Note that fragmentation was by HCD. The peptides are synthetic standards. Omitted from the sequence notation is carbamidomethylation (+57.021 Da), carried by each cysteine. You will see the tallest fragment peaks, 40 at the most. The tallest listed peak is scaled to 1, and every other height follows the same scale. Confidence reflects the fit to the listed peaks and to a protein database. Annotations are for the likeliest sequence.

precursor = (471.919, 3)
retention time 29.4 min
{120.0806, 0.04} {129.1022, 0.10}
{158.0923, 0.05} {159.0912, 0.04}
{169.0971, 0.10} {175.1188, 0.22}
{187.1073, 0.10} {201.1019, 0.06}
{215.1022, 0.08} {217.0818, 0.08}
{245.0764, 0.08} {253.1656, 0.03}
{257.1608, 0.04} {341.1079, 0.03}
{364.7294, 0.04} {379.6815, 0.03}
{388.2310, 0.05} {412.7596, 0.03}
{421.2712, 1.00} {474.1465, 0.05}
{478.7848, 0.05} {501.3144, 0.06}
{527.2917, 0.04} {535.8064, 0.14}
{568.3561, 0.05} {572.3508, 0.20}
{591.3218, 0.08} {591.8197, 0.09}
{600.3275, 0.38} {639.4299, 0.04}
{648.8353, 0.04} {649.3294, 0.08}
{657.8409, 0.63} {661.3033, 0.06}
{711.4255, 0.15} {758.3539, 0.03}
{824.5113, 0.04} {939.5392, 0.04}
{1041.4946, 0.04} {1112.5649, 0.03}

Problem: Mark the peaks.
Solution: y1+ 175.1188, y3+ 388.2310, y4+ 501.3144, y5+ 572.3508, y6++ 364.7294, y7++ 421.2712, y8++ 478.7848, y9++ 535.8064, y10++ 600.3275, y11++ 657.8409, b2+ 215.1022, y1-NH3+ 158.0923, y2-NH3+ 257.1608, y6-NH3+ 711.4255, y7-NH3+ 824.5113, y7-NH3++ 412.7596, y8-NH3+ 939.5392, y9-NH3++ 527.2917, y10-H2O++ 591.3218, y10-NH3++ 591.8197, y11-H2O++ 648.8353, y11-NH3++ 649.3294, a2+ 187.1073, int(DE-CO) 217.0818, int(DE) 245.0764, int(DEND) 474.1465

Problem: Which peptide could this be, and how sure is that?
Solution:
#1 VDENDIRALNVR, 99%

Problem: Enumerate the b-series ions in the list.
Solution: b2.

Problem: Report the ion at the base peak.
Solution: m/z 421.2712 = y7++; the last 7 residues (IRALNVR), charge 2+.

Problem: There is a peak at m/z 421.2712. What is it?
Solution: m/z 421.2712: y7++, the last 7 residues (IRALNVR), charge 2+.

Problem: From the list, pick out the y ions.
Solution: y1, y3, y4, y5, y6, y7, y8, y9, y10 and y11.